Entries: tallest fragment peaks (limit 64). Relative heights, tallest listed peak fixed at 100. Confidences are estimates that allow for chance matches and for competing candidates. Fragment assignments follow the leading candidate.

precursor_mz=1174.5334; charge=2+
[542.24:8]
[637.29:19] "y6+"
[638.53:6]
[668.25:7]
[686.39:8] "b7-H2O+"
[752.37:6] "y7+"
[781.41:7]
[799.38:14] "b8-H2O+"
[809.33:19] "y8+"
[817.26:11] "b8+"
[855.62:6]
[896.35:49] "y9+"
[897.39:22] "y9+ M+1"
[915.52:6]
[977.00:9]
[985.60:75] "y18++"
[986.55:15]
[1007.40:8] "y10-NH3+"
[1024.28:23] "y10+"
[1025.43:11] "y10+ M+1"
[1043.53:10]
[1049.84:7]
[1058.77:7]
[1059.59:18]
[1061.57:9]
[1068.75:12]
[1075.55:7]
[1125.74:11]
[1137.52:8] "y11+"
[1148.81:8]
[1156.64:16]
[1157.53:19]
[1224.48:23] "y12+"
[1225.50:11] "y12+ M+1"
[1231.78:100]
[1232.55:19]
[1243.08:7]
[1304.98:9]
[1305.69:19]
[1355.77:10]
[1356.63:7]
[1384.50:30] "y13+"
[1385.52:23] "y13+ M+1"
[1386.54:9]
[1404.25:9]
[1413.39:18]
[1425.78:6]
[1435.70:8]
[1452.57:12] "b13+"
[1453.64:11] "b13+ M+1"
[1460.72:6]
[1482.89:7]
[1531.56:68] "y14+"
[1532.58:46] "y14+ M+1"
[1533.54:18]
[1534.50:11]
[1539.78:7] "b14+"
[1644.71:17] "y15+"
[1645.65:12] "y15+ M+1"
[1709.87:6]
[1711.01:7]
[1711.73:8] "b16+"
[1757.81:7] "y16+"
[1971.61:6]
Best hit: SGSFPDLIFC[+57.0215]SLQSGDGNSFGR [confident, 99%]
PTMs: carbamidomethylation on C10
Elemental formula: C101H150N28O35S
Intensity explained: 54%
Backbone bonds with an ion: 12 of 21
Neutral mass: 2347.052 Da
Order not fixed by the main ion series: S1-F4, P5-D6, G17-R22

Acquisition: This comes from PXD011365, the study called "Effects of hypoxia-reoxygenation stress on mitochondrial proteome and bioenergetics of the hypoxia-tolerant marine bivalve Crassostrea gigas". Taxon: Magallana gigas. The peptides come from proteins digested with trypsin. Fragment tolerance: 0.5 m/z.